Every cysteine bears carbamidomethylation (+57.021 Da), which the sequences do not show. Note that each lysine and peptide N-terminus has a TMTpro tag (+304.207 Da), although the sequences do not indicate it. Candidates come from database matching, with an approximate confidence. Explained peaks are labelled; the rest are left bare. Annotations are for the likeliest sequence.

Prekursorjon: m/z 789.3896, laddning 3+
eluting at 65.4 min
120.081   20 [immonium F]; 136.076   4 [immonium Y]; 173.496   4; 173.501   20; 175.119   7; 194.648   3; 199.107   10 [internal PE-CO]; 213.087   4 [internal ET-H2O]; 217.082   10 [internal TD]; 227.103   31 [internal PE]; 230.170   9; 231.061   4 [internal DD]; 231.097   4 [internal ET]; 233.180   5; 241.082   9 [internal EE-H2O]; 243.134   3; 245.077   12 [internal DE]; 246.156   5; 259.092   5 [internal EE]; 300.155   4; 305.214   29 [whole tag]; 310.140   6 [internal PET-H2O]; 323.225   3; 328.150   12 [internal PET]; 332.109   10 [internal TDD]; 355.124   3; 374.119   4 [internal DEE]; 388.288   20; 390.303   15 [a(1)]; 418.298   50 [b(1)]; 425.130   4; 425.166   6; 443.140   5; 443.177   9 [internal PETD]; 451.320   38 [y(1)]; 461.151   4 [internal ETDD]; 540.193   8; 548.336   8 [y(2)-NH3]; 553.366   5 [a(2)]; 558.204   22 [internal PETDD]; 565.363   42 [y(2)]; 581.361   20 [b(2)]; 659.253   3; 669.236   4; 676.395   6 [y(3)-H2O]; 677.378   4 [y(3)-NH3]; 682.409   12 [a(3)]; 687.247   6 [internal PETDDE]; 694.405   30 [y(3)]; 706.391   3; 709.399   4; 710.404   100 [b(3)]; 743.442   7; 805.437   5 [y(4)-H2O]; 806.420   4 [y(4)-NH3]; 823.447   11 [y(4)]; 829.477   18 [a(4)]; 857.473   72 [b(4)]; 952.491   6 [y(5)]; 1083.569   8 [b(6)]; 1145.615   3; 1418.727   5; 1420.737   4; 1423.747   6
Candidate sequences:
  IYEFPETDDEEENK (99%)
Modified residues: only the fixed ones
Formula: C92[13C]14H158N18[15N]4O38
Theoretical neutral mass: 2365.1458 Da
Mass error: +0.5 ppm
Share of listed intensity explained: 82%
Neutral mass: 2365.147 Da
Order not shown by the fragments: P5-E6, T7-D9

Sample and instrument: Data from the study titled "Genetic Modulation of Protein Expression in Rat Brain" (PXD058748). The sample originates from Rattus norvegicus. The sample: material: whole brain. The proteins had been digested by trypsin. MS/MS on Orbitrap Fusion, fragmentation by HCD.